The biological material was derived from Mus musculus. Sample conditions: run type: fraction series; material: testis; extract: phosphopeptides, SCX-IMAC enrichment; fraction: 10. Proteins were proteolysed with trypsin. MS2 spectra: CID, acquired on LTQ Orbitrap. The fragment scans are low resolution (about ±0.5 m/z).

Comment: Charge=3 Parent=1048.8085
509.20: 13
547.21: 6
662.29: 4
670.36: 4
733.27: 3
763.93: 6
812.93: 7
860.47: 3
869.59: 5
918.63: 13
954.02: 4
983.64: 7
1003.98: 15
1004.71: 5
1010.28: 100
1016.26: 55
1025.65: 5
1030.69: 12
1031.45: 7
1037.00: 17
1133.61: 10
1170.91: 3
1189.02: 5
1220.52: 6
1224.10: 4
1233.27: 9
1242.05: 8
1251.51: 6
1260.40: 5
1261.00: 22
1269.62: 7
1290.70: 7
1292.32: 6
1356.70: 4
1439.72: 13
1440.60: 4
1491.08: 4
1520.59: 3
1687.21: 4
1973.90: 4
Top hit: EHANIDAQSGSQAPNPSTTIS(+79.97)PGKS(+79.97)PPPAK
Confidence in the match: 55%
Also possible: EHANIDAQSGSQAPNPSTT(+79.97)ISPGKS(+79.97)PPPAK, probability 15%; EHANIDAQSGSQAPNPSTT(+79.97)IS(+79.97)PGKSPPPAK, probability 10%
Neutral mass: 3143.404 Da
Peak identities under the best match: 509.20 = y5+ | 670.36 = y12++ | 812.93 = y15++ | 918.63 = y17++ | 1233.27 = y24++ | 1290.70 = y25++ | 1439.72 = y28++ | 1520.59 = b15+ | 1010.28 = b20++ | 1170.91 = b23++ | 860.47 = y9-H3PO4+ | 763.93 = y15-H3PO4++ | 869.59 = y17-H3PO4++ | 1224.10 = y24-H2O++ | 547.21 = b5-H2O+ | 662.29 = b6-H2O+ | 733.27 = b7-H2O+ | 1269.62 = b25-H3PO4++ | 1133.61 = y22++ or b22-H2O++ | 1016.26 = p-H3PO4+++